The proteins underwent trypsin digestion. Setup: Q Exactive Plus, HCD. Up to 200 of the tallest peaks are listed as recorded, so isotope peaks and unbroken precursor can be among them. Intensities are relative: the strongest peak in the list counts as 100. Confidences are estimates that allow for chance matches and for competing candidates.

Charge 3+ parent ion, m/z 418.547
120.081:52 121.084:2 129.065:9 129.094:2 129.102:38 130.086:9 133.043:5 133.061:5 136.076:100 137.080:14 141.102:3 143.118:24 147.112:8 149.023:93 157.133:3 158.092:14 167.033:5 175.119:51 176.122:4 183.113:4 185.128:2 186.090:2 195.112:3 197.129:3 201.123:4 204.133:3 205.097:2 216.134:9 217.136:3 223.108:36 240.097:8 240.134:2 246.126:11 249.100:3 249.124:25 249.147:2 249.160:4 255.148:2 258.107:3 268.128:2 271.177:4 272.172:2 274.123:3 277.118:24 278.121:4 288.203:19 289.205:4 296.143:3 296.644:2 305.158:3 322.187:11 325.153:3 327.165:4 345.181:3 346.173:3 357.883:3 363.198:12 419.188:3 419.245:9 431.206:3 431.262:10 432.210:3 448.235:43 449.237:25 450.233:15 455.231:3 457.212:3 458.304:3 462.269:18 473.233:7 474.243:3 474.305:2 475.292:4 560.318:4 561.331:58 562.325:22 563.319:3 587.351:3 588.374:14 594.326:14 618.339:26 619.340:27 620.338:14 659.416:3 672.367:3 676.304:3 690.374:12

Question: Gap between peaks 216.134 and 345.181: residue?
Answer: The spacing of 129.047 matches glutamate (E), whose residue mass is 129.043.

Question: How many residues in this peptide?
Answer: Its length is 10 residues.

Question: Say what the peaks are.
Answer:
  175.119 y1
  288.203 y2
  448.235 y3
  618.339 y5
  455.231 y7++
  216.134 b2
  345.181 b3
  473.233 b4
  158.092 y1-NH3
  271.177 y2-NH3
  431.206 y3-NH3
  327.165 b3-H2O
  133.043 immonium C(cam)
  136.076 immonium Y
  137.080 immonium Y isotope
  176.122 y1 isotope
  217.136 b2 isotope
  289.205 y2 isotope
  449.237 y3 isotope

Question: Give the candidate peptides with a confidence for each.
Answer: SKEQYGLC(cam)LR
Estimated confidence: very strong, 99%
Alternative assignments: -

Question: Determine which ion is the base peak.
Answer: m/z 136.076 is labelled immonium Y, which refers to the immonium ion of tyrosine.